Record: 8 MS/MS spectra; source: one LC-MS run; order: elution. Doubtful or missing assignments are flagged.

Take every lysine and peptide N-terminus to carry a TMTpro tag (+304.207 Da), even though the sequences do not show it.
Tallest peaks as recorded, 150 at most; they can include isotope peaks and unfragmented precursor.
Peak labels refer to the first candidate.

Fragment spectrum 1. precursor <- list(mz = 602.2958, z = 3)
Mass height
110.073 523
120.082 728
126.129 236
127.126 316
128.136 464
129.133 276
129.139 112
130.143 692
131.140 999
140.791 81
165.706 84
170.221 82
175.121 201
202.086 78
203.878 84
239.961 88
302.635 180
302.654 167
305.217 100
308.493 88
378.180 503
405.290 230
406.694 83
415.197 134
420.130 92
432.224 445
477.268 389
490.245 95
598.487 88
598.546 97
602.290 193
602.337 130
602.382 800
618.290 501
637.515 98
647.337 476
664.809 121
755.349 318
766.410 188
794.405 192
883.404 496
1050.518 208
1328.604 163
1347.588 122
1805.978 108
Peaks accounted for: 175.121 y1 +R | 432.224 y4 +P[Oxidation]GS | 618.290 y6 +GE | 755.349 y7 +H | 378.180 y7++ | 883.404 y9 +GA | 1328.604 y13 | 664.809 y13++ | 477.268 b2 +GD | 647.337 b4 +P[Oxidation]G | 794.405 b5 +F | 1050.518 b8 +QGA | 415.197 y4-NH3 | 766.410 a5 | 602.290 parent+++ | 110.073 imm H | 120.082 imm F | 305.217 tag ion | 126.129 reporter ion | 127.126 reporter ion | 128.136 reporter ion | 129.133 reporter ion | 129.139 reporter ion | 130.143 reporter ion | 131.140 reporter ion
Rank 1: GDP[Oxidation]GFQGAHGEP[Oxidation]GSR, fair

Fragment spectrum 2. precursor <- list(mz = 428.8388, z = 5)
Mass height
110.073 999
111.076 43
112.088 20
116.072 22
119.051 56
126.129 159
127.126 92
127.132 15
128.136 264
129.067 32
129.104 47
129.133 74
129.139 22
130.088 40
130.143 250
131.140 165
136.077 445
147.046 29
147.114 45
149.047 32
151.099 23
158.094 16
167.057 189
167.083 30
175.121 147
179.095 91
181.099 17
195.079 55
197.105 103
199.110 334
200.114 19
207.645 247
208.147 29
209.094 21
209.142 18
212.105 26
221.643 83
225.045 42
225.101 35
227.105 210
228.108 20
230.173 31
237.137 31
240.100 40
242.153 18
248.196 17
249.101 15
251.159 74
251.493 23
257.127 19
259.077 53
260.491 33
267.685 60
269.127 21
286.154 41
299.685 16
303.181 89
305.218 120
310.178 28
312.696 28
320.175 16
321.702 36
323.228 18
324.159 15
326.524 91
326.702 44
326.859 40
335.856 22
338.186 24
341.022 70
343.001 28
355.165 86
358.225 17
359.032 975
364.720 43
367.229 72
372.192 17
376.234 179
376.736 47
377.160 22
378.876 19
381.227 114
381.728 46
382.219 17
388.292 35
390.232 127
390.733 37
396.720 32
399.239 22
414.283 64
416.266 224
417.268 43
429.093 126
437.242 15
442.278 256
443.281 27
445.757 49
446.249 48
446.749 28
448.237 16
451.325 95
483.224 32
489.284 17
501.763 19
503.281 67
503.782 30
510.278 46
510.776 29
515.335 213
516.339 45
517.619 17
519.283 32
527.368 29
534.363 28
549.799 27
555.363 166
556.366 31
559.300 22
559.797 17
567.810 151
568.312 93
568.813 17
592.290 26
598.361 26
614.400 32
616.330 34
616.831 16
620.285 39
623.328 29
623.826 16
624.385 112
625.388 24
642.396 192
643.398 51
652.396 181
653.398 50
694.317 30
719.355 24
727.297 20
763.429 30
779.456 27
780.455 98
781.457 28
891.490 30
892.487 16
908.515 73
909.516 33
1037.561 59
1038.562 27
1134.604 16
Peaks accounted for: 175.121 y1 +R | 303.181 y2 +Q | 416.266 y3 +I | 515.335 y4 +V | 652.396 y5 +H | 326.702 y5++ | 780.455 y6 +Q | 908.515 y7 +Q | 1037.561 y8 +E | 519.283 y8++ | 1134.604 y9 +P | 567.810 y9++ | 378.876 y9+++ | 442.278 b1 +H | 221.643 b1++ | 555.363 b2 +L | 642.396 b3 +S | 321.702 b3++ | 779.456 b4 +H | 390.232 b4++ | 260.491 b4+++ | 503.281 b6++ +PE | 335.856 b6+++ | 616.330 b8++ +PE | 158.094 y1-NH3 | 286.154 y2-NH3 | 399.239 y3-NH3 | 763.429 y6-NH3 | 382.219 y6-NH3++ | 891.490 y7-NH3 | 446.249 y7-NH3++ | 510.278 y8-H2O++ | 559.300 y9-NH3++ | 623.328 y10-H2O++ | 624.385 b3-H2O | 312.696 b3-H2O++ | 381.227 b4-H2O++ | 414.283 a1 | 527.368 a2 | 614.400 a3 | 197.105 internal SH-CO | 199.110 internal PE-CO | 209.094 internal PE-H2O | 209.142 internal HV-CO | 225.101 internal SH | 227.105 internal PE | 237.137 internal HV | 242.153 internal IQ | 257.127 internal QQ | 320.175 internal LSH-H2O | 324.159 internal PEP | 338.186 internal LSH | 355.165 internal PEQ | 483.224 internal PEQQ | 620.285 internal PEQQH | 719.355 internal PEQQHV | 110.073 imm H | 112.088 imm R-NH3 | 305.218 tag ion | 126.129 reporter ion | 127.126 reporter ion | 127.132 reporter ion | 128.136 reporter ion | 129.133 reporter ion | 129.139 reporter ion | 130.143 reporter ion | 131.140 reporter ion | 111.076 imm H isotope | 200.114 internal PE-CO isotope | 228.108 internal PE isotope | 381.728 b4-H2O++ isotope | 390.733 b4++ isotope | 417.268 y3 isotope | 443.281 b1 isotope | 446.749 y7-NH3++ isotope | 503.782 b6++ isotope | 510.776 y8-H2O++ isotope | 516.339 y4 isotope | 556.366 b2 isotope | 559.797 y9-NH3++ isotope | 568.312 y9++ isotope | 568.813 y9++ 2nd isotope | 616.831 b8++ isotope | 623.826 y10-H2O++ isotope | 625.388 b3-H2O isotope | 643.398 b3 isotope | 653.398 y5 isotope | 781.457 y6 isotope | 892.487 y7-NH3 isotope | 909.516 y7 isotope | 1038.562 y8 isotope
Rank 1: HLSHPEPEQQHVIQR at M+1, firm
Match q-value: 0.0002 | Protein: Apoptotic chromatin condensation inducer in the nucleus (Acin1, Q9JIX8) | Position in protein: 708-722 | Residues whose order the peaks leave open: P5-E6

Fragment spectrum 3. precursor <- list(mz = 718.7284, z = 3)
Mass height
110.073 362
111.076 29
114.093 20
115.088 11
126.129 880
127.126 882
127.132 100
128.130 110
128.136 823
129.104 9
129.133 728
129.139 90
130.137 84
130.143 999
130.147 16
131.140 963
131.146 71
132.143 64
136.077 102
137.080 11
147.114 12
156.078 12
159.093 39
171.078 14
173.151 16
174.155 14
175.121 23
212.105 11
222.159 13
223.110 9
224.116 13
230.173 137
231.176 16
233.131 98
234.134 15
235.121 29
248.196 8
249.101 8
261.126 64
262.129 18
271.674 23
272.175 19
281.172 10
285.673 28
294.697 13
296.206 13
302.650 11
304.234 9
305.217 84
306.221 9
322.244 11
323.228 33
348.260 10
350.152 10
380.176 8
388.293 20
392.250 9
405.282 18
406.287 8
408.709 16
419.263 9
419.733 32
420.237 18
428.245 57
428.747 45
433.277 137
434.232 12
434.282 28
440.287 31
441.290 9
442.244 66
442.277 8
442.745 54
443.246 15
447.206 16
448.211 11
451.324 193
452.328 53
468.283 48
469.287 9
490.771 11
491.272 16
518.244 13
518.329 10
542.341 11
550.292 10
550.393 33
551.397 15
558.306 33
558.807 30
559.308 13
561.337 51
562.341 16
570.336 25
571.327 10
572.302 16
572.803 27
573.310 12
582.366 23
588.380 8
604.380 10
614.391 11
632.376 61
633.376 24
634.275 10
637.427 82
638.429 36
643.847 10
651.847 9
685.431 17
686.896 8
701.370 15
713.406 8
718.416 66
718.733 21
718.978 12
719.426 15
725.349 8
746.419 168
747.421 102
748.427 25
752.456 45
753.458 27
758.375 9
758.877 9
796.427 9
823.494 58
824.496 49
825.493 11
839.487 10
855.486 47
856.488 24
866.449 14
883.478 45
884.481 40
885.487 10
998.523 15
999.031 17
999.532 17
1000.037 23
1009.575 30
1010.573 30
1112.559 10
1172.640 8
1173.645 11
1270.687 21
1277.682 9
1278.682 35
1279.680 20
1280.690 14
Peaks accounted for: 451.324 y1 +K | 550.393 y2 +V | 637.427 y3 +S | 752.456 y4 +D | 823.494 y5 +A | 1009.575 y6 +W | 1172.640 y7 +Y | 796.427 y11++ | 433.277 b1 +Q | 561.337 b2 +Q | 632.376 b3 +A | 746.419 b4 +N | 883.478 b5 +H | 442.244 b5++ | 490.771 b6++ +P | 572.302 b7++ +Y | 758.375 b10++ +WAD | 866.449 b5-NH3 | 405.282 a1 | 604.380 a3 | 855.486 a5 | 233.131 internal PY-CO | 235.121 internal HP | 261.126 internal PY | 350.152 internal YW | 447.206 internal PYW | 518.244 internal PYWA | 110.073 imm H | 136.077 imm Y | 159.093 imm W | 305.217 tag ion | 126.129 reporter ion | 127.126 reporter ion | 127.132 reporter ion | 128.130 reporter ion | 128.136 reporter ion | 129.133 reporter ion | 129.139 reporter ion | 130.137 reporter ion | 130.143 reporter ion | 130.147 reporter ion | 131.140 reporter ion | 131.146 reporter ion | 132.143 reporter ion | 111.076 imm H isotope | 137.080 imm Y isotope | 234.134 internal PY-CO isotope | 262.129 internal PY isotope | 306.221 tag ion isotope | 406.287 a1 isotope | 434.282 b1 isotope | 442.745 b5++ isotope | 443.246 b5++ 2nd isotope | 452.328 y1 isotope | 491.272 b6++ isotope | 551.397 y2 isotope | 562.341 b2 isotope | 572.803 b7++ isotope | 633.376 b3 isotope | 638.429 y3 isotope | 747.421 b4 isotope | 748.427 b4 2nd isotope | 753.458 y4 isotope | 758.877 b10++ isotope | 824.496 y5 isotope | 825.493 y5 2nd isotope | 856.488 a5 isotope | 884.481 b5 isotope | 885.487 b5 2nd isotope | 1010.573 y6 isotope | 1173.645 y7 isotope
Rank 1: QQANHPYWADSVK at M+2, firm
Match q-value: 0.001 | Protein: DNA topoisomerase 3-beta-1 (Top3b, Q9Z321) | Position in protein: 356-368 | Residues whose order the peaks leave open: none

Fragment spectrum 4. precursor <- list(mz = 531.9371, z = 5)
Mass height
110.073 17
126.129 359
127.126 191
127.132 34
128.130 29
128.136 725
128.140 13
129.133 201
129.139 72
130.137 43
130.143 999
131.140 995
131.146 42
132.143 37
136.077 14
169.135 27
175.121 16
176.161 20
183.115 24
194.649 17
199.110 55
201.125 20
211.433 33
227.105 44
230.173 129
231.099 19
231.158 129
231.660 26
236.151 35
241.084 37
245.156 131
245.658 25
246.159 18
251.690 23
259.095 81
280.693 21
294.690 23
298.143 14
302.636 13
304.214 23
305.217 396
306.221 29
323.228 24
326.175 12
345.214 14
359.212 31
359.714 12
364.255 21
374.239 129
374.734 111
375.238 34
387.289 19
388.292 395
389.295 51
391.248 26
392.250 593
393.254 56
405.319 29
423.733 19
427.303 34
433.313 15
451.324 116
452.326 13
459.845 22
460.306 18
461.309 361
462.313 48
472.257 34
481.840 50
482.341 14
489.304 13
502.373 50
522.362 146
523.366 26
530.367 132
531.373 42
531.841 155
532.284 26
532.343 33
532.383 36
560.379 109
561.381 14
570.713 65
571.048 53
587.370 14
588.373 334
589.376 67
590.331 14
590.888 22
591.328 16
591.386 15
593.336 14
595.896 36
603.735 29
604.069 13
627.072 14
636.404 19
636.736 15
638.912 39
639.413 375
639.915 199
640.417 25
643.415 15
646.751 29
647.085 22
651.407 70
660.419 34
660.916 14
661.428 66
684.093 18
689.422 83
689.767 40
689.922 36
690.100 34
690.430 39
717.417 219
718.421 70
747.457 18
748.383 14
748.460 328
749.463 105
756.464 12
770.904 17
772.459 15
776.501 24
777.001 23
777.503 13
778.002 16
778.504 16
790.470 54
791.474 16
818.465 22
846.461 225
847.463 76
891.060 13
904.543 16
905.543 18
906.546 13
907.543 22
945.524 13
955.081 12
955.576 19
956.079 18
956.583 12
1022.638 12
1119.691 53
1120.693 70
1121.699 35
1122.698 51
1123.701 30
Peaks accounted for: 451.324 y1 +K | 522.362 y2 +A | 651.407 y3 +E | 748.460 y4 +P | 374.734 y4++ | 590.888 y5++ +K | 639.413 y6++ +P | 570.713 y7+++ +K | 603.735 y8+++ +V | 646.751 y9+++ +E | 689.767 y10+++ +E | 392.250 b1 +S | 489.304 b2 +P | 588.373 b3 +V | 717.417 b4 +E | 846.461 b5 +E | 945.524 b6 +V | 689.422 b7++ +K | 636.404 b9+++ +PK | 433.313 y1-H2O | 364.255 a1 | 461.309 a2 | 560.379 a3 | 818.465 a5 | 199.110 internal PE-CO | 227.105 internal PE | 231.099 internal EE-CO | 241.084 internal EE-H2O | 259.095 internal EE | 298.143 internal PEA | 326.175 internal PVE | 502.373 internal KP-CO | 530.367 internal KP | 532.383 internal VK | 643.415 internal EVK-H2O | 661.428 internal EVK | 756.464 internal PKPE | 790.470 internal EEVK | 305.217 tag ion | 126.129 reporter ion | 127.126 reporter ion | 127.132 reporter ion | 128.130 reporter ion | 128.136 reporter ion | 128.140 reporter ion | 129.133 reporter ion | 129.139 reporter ion | 130.137 reporter ion | 130.143 reporter ion | 131.140 reporter ion | 131.146 reporter ion | 132.143 reporter ion | 306.221 tag ion isotope | 375.238 y4++ isotope | 393.254 b1 isotope | 452.326 y1 isotope | 462.313 a2 isotope | 523.366 y2 isotope | 531.373 internal KP isotope | 561.381 a3 isotope | 571.048 y7+++ isotope | 589.376 b3 isotope | 591.386 y5++ isotope | 604.069 y8+++ isotope | 636.736 b9+++ isotope | 639.915 y6++ isotope | 640.417 y6++ 2nd isotope | 647.085 y9+++ isotope | 689.922 b7++ isotope | 690.100 y10+++ isotope | 690.430 y10+++ 2nd isotope | 718.421 b4 isotope | 749.463 y4 isotope | 791.474 internal EEVK isotope | 847.463 b5 isotope
Rank 1: SPVEEVKPKPEAK at M+1, firm
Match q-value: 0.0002 | Protein: Neurofilament medium polypeptide (Nefm, P08553) | Position in protein: 610-622 | Residues whose order the peaks leave open: none

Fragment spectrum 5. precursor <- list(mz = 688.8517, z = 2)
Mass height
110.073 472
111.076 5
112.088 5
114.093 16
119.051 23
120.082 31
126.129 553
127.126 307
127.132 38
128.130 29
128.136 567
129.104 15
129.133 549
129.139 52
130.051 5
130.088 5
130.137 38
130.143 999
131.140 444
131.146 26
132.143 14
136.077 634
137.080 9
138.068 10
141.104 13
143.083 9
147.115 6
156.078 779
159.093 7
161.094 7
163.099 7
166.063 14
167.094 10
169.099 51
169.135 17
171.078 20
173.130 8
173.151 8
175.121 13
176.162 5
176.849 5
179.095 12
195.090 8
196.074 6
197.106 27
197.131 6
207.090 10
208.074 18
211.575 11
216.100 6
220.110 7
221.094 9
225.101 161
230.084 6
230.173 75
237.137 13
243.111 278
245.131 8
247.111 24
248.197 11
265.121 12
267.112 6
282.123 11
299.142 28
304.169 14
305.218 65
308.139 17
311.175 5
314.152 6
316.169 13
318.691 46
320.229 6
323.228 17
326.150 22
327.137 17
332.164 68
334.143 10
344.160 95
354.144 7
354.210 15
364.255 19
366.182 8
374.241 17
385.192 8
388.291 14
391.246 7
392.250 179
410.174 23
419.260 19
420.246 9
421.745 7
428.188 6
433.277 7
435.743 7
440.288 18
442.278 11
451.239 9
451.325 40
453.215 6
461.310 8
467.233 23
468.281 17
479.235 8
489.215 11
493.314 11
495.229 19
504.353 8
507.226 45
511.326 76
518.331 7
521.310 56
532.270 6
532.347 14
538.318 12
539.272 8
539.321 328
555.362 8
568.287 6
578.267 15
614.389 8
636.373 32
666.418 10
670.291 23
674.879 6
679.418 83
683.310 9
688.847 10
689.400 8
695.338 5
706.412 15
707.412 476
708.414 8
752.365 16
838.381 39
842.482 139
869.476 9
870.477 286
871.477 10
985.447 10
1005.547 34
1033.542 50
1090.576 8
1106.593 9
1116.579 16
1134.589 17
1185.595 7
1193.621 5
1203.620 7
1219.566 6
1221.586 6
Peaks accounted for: 156.078 y1 +H | 243.111 y2 +S | 344.160 y3 +T | 507.226 y4 +Y | 670.291 y5 +Y | 838.381 y7 +PA | 985.447 y8 +F | 392.250 b1 +S | 539.321 b2 +F | 636.373 b3 +P | 707.412 b4 +A | 870.477 b5 +Y | 1033.542 b6 +Y | 1134.589 b7 +T | 138.068 y1-H2O | 225.101 y2-H2O | 326.150 y3-H2O | 489.215 y4-H2O | 521.310 b2-H2O | 1116.579 b7-H2O | 1203.620 b8-H2O | 364.255 a1 | 511.326 a2 | 679.418 a4 | 842.482 a5 | 1005.547 a6 | 1106.593 a7 | 688.847 parent++ | 141.104 internal PA-CO | 169.099 internal PA | 245.131 internal FP | 247.111 internal YT-H2O | 265.121 internal YT | 299.142 internal YY-CO | 316.169 internal FPA | 327.137 internal YY | 332.164 internal PAY | 410.174 internal YYT-H2O | 428.188 internal YYT | 479.235 internal FPAY | 495.229 internal PAYY | 683.310 internal PAYYTS | 110.073 imm H | 120.082 imm F | 136.077 imm Y | 305.218 tag ion | 126.129 reporter ion | 127.126 reporter ion | 127.132 reporter ion | 128.130 reporter ion | 128.136 reporter ion | 129.133 reporter ion | 129.139 reporter ion | 130.137 reporter ion | 130.143 reporter ion | 131.140 reporter ion | 131.146 reporter ion | 132.143 reporter ion | 111.076 imm H isotope | 137.080 imm Y isotope | 708.414 b4 isotope | 871.477 b5 isotope
Rank 1: SFPAYYTSH, firm
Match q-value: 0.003 | Protein: Neurofilament light polypeptide (Nefl, P08551) | Position in protein: 439-447 | Residues whose order the peaks leave open: none

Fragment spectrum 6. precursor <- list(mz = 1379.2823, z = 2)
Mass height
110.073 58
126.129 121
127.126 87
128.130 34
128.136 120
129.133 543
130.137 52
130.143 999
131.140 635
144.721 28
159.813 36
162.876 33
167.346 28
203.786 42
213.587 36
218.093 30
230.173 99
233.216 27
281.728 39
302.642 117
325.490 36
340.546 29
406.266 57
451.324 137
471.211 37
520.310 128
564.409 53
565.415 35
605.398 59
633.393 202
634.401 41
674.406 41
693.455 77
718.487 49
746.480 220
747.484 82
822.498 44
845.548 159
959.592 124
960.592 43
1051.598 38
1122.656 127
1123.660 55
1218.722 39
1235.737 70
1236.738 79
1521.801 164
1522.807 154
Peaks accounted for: 451.324 y1 +K | 564.409 y2 +L | 693.455 y3 +E | 822.498 y4 +E | 1051.598 y6 +TQ | 1521.801 y10 | 406.266 b1 +T | 520.310 b2 +N | 633.393 b3 +L | 746.480 b4 +I | 845.548 b5 +V | 959.592 b6 +N | 1122.656 b7 +Y | 1235.737 b8 +L | 1218.722 b8-NH3 | 605.398 a3 | 718.487 a4 | 126.129 reporter ion | 127.126 reporter ion | 128.130 reporter ion | 128.136 reporter ion | 129.133 reporter ion | 130.137 reporter ion | 130.143 reporter ion | 131.140 reporter ion | 565.415 y2 isotope | 634.401 b3 isotope | 747.484 b4 isotope | 960.592 b6 isotope | 1123.660 b7 isotope | 1236.738 b8 isotope | 1522.807 y10 isotope
Rank 1: TNLIVNYLPQNMTQEELK at M+1, firm
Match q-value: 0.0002 | Protein: ELAV-like protein 2 (Elavl2, Q60899) | Position in protein: 39-56 | Residues whose order the peaks leave open: P9-M12, T13-Q14

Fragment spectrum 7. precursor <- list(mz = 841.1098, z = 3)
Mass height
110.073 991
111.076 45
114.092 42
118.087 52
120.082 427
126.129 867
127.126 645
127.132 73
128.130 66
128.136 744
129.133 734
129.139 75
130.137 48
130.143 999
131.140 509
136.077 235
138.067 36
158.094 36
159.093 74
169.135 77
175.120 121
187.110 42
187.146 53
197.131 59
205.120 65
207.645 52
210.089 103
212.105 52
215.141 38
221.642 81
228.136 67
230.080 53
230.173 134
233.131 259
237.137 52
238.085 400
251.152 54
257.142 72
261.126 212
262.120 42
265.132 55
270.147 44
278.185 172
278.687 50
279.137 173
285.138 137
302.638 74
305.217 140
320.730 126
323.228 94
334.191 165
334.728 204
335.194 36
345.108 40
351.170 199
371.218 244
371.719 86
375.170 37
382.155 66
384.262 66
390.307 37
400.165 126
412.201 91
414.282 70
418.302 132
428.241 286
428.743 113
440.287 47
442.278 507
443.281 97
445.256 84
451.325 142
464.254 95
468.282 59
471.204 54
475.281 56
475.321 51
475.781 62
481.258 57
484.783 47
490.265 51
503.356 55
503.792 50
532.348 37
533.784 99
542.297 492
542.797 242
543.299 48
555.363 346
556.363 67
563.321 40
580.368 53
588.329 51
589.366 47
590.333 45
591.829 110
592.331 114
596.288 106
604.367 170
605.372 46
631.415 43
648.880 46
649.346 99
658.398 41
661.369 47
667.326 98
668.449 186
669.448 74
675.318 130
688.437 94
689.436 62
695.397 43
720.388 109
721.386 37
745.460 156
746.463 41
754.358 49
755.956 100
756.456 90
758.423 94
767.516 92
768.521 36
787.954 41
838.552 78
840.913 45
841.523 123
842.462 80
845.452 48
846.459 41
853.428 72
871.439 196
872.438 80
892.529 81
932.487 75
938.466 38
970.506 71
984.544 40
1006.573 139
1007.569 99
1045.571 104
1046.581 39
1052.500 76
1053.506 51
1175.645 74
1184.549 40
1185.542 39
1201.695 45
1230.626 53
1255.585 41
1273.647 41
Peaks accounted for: 175.120 y1 +R | 445.256 y5 | 592.331 y6 +F | 649.346 y7 +G | 720.388 y8 +A | 938.466 y10 +SM | 1052.500 y11 +N | 418.302 b1 +I | 475.321 b2 +G | 532.348 b3 +G | 589.366 b4 +G | 688.437 b5 +V | 745.460 b6 +G | 892.529 b7 +F | 1006.573 b9 +GG | 158.094 y1-NH3 | 390.307 a1 | 120.082 imm F | 305.217 tag ion | 126.129 reporter ion | 127.126 reporter ion | 127.132 reporter ion | 128.130 reporter ion | 128.136 reporter ion | 129.133 reporter ion | 129.139 reporter ion | 130.137 reporter ion | 130.143 reporter ion | 131.140 reporter ion | 689.436 b5 isotope | 721.386 y8 isotope | 746.463 b6 isotope | 1007.569 b9 isotope | 1053.506 y11 isotope
Rank 1: IGGGVGFGGLEAM[Oxidation]NSMAGFGGVGR at M+3, good
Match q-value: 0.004 | Protein: Myelin expression factor 2 (Myef2, Q8C854) | Position in protein: 368-391 | Residues whose order the peaks leave open: L10-M13, S15-M16, G20-G23

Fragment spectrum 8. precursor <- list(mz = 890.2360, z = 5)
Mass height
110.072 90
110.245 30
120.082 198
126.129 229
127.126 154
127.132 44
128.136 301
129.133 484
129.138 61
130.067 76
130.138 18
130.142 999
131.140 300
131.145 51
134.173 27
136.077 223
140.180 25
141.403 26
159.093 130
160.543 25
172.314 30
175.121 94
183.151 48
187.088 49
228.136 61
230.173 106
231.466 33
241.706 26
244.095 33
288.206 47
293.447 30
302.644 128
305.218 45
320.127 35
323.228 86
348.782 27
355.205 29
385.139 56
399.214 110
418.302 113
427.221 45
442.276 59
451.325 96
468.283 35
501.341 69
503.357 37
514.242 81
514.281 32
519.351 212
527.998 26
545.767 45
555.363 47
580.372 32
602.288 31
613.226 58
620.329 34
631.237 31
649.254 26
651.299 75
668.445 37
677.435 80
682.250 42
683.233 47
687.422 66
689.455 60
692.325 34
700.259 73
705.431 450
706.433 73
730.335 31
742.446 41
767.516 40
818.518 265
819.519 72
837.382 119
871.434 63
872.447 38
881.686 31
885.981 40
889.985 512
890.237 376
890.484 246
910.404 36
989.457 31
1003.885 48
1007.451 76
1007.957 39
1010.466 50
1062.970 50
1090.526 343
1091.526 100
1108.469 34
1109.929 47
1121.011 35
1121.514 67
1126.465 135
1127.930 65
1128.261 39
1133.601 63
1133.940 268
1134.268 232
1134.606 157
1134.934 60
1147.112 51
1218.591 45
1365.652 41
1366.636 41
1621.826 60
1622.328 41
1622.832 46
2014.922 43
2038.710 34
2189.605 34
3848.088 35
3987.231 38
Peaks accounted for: 175.121 y1 +R | 399.214 y3 +HS | 514.242 y4 +D | 651.299 y5 +H | 837.382 y6 +W | 1090.526 y9 +PGV | 545.767 y9++ | 1218.591 y10 +Q | 1365.652 y11 +F | 1007.451 y16++ | 1121.011 y18++ +VQ | 2014.922 y34++ | 418.302 b1 +L | 519.351 b2 +T | 705.431 b3 +W | 818.518 b4 +I | 1062.970 y17-NH3++ | 501.341 b2-H2O | 687.422 b3-H2O | 677.435 a3 | 228.136 internal VQ | 244.095 internal DQ | 385.139 internal PGDD | 427.221 internal PITD | 613.226 internal PGDDNN | 692.325 internal PGVWHD | 110.072 imm H | 120.082 imm F | 136.077 imm Y | 159.093 imm W | 305.218 tag ion | 126.129 reporter ion | 127.126 reporter ion | 127.132 reporter ion | 128.136 reporter ion | 129.133 reporter ion | 129.138 reporter ion | 130.138 reporter ion | 130.142 reporter ion | 131.140 reporter ion | 131.145 reporter ion | 706.433 b3 isotope | 819.519 b4 isotope | 1007.957 y16++ isotope | 1091.526 y9 isotope | 1121.514 y18++ isotope
Rank 1: LTWIPGDDNNSPITDYVVQFEEDQFQPGVWHDHSR at M+1, fair / LTWIPGDDNN[Deamidated]SPITDYVVQFEEDQFQPGVWHDHSR, speculative / LTWIPGDDN[Deamidated]NSPITDYVVQFEEDQFQPGVWHDHSR, speculative / LTWIPGDDNNSPITDYVVQ[Deamidated]FEEDQFQPGVWHDHSR, speculative
Protein: Neurofascin (Nfasc, Q810U3) | Position in protein: 646-680

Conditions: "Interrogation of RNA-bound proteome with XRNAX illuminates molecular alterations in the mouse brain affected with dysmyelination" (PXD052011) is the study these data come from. The sample under study is from Mus musculus. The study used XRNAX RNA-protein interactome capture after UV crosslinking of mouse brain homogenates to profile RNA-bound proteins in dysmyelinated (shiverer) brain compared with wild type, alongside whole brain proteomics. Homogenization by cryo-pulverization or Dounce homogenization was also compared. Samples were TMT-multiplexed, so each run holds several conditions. The proteins were cleaved with trypsin. Spectra were recorded on Q Exactive HF-X using HCD fragmentation.